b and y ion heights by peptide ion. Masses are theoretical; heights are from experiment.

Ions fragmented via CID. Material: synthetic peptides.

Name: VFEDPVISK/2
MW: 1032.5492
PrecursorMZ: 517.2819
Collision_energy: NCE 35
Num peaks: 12
234.145 4 y2
247.144 29 b2
347.229 3 y3
376.187 6 b3
467.748 13 y8²⁺
491.214 8 b4
543.350 14 y5
658.377 21 y6
687.335 2 b6
787.420 100 y7
800.419 6 b7
934.488 8 y8

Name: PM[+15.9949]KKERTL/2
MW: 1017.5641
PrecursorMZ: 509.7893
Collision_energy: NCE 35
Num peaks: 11
245.095 50 b2
373.190 30 b3
387.745 30 y6²⁺
389.251 30 y3
393.718 20 b6²⁺
444.242 20 b7²⁺
461.263 70 y7²⁺
501.285 50 b4
518.293 50 y4
646.388 100 y5
774.483 100 y6

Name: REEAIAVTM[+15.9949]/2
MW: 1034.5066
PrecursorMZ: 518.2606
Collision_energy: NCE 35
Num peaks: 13
166.053 19 y1
267.101 69 y2
366.169 15 y3
385.214 2 b7²⁺
435.738 10 b8²⁺
437.206 26 y4
486.231 45 b4
550.291 1 y5
599.315 35 b5
621.328 6 y6
670.352 20 b6
769.420 100 b7
870.468 32 b8

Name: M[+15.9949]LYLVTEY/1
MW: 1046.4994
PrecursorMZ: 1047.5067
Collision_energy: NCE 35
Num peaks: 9
412.171 2 y3
424.190 27 b3
511.240 2 y4
537.274 27 b4
624.324 10 y5
636.343 95 b5
737.390 30 b6
787.387 9 y6
866.433 100 b7

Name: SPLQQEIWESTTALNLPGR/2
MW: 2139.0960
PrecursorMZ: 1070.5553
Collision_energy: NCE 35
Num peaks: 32
329.193 35 y3
426.235 6 b4
442.277 25 y4
554.293 6 b5
556.320 40 y5
669.404 53 y6
683.336 15 b6
740.441 41 y7
796.420 29 b7
841.489 32 y8
857.942 1 y15²⁺
921.971 3 y16²⁺
942.537 25 y9
978.513 3 y17²⁺
982.499 19 b8
1027.039 4 y18²⁺
1029.569 69 y10
1111.542 25 b9
1158.611 55 y11
1198.574 10 b10
1299.622 6 b11
1344.691 100 y12
1400.669 7 b12
1457.775 29 y13
1471.706 13 b13
1584.790 16 b14
1586.817 18 y14
1698.833 17 b15
1714.876 14 y15
1811.917 39 b16
1842.934 3 y16
1965.992 1 b18

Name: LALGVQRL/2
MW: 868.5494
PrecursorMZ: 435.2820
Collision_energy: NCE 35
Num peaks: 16
132.102 2 y1
185.128 28 b2
288.203 7 y2
298.213 19 b3
343.221 100 y6²⁺
355.234 13 b4
369.735 27 b7²⁺
378.740 7 y7²⁺
416.262 36 y3
454.302 19 b5
515.330 17 y4
572.352 56 y5
582.361 3 b6
685.436 54 y6
738.462 4 b7
756.473 7 y7

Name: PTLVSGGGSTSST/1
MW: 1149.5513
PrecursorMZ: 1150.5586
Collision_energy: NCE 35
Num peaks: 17
395.177 2 y4
411.260 7 b4
498.292 28 b5
539.231 4 y6
555.314 11 b6
596.252 8 y7
612.335 6 b7
653.274 31 y8
669.357 22 b8
740.306 92 y9
756.389 24 b9
839.374 100 y10
857.436 29 b10
944.468 40 b11
952.458 40 y11
1031.500 71 b12
1053.506 9 y12

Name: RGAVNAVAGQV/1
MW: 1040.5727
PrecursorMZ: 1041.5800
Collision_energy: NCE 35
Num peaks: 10
384.235 6 b4
473.272 1 y5
498.278 34 b5
569.315 16 b6
668.384 23 b7
739.421 16 b8
796.442 40 b9
828.457 1 y9
885.479 9 y10
924.501 100 b10

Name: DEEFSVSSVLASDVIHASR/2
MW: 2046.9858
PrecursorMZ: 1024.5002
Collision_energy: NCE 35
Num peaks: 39
333.188 4 y3
374.119 5 b3
470.247 20 y4
521.188 3 b4
583.331 14 y5
584.328 2 y11²⁺
608.220 3 b5
671.360 5 y13²⁺
682.399 18 y6
707.288 4 b6
720.894 3 y14²⁺
764.410 7 y15²⁺
794.320 5 b7
797.426 21 y7
837.944 12 y16²⁺
881.352 3 b8
884.458 55 y8
893.928 4 b17²⁺
902.465 8 y17²⁺
937.444 4 b18²⁺
955.496 74 y9
966.987 18 y18²⁺
980.421 9 b9
1068.580 100 y10
1093.505 5 b10
1164.542 4 b11
1167.648 24 y11
1251.574 2 b12
1254.680 33 y12
1341.712 82 y13
1366.601 1 b13
1440.781 12 y14
1465.669 4 b14
1527.812 12 y15
1578.753 3 b15
1674.881 2 y16
1715.812 12 b16
1786.849 9 b17
1873.881 5 b18

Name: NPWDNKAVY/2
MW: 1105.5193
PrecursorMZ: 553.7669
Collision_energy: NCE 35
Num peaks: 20
182.081 44 y1
212.103 5 b2
281.150 17 y2
352.187 2 y3
355.179 1 y6²⁺
378.177 2 b6²⁺
398.182 14 b3
413.696 20 b7²⁺
448.219 32 y7²⁺
463.230 89 b8²⁺
480.282 4 y4
496.745 81 y8²⁺
513.209 9 b4
594.325 12 y5
627.252 2 b5
709.352 27 y6
755.347 8 b6
826.384 42 b7
895.431 19 y7
925.453 100 b8

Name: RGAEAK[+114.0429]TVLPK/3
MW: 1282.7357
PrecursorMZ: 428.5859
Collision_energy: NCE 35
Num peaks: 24
147.113 7 y1
214.130 1 b2
243.127 6 b5²⁺
244.166 100 y2
279.186 6 y5²⁺
285.167 15 b3
357.250 46 y3
364.196 48 b6²⁺
400.255 29 y6²⁺
414.210 45 b4
414.720 25 b7²⁺
435.774 12 y7²⁺
456.318 31 y4
464.254 28 b8²⁺
485.247 39 b5
500.295 33 y8²⁺
520.796 82 b9²⁺
557.366 87 y5
564.325 8 y10²⁺
569.322 17 b10²⁺
727.385 15 b6
799.504 2 y6
828.432 2 b7
870.541 1 y7

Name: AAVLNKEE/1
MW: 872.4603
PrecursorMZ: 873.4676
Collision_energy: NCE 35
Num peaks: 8
355.234 7 b4
405.198 16 y3
469.277 14 b5
519.241 21 y4
597.372 20 b6
632.325 27 y5
726.414 100 b7
731.393 17 y6